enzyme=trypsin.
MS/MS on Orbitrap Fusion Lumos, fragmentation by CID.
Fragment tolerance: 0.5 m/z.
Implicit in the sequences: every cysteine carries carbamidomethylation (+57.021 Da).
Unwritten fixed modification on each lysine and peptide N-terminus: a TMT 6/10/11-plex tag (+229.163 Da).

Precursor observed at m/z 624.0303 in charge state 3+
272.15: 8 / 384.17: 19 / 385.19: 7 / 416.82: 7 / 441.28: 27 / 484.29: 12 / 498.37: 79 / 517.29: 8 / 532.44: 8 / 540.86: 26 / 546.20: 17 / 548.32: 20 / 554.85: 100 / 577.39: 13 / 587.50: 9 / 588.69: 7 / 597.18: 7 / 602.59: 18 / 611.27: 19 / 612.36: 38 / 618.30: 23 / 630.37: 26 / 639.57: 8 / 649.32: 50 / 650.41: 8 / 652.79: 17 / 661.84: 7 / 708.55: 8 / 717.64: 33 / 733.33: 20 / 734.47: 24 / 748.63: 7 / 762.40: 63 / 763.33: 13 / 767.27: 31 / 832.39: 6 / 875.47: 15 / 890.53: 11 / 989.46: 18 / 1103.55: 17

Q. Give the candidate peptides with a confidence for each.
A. SLSLHNNLLTYLPR
Certainty: confident, 99%
Other candidates: none

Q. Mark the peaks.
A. 272.15 -> y(2) | 548.32 -> y(4) | 649.32 -> y(5) | 762.40 -> y(6) | 875.47 -> y(7) | 989.46 -> y(8) | 1103.55 -> y(9) | 517.29 -> b(3) | 630.37 -> b(4) | 767.27 -> b(5) | 384.17 -> b(5)^2+ | 441.28 -> b(6)^2+ | 498.37 -> b(7)^2+ | 554.85 -> b(8)^2+ | 611.27 -> b(9)^2+ | 661.84 -> b(10)^2+ | 612.36 -> b(4)-18 | 652.79 -> b(10)-18^2+ | 734.47 -> b(11)-18^2+ | 618.30 -> p-18^3+ | 650.41 -> y(5) isotope | 763.33 -> y(6) isotope

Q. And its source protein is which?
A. Leucine-rich repeat-containing protein 58 (LRRC58, Q96CX6), residues 216 to 229.

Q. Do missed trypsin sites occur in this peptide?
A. Missed sites: 0.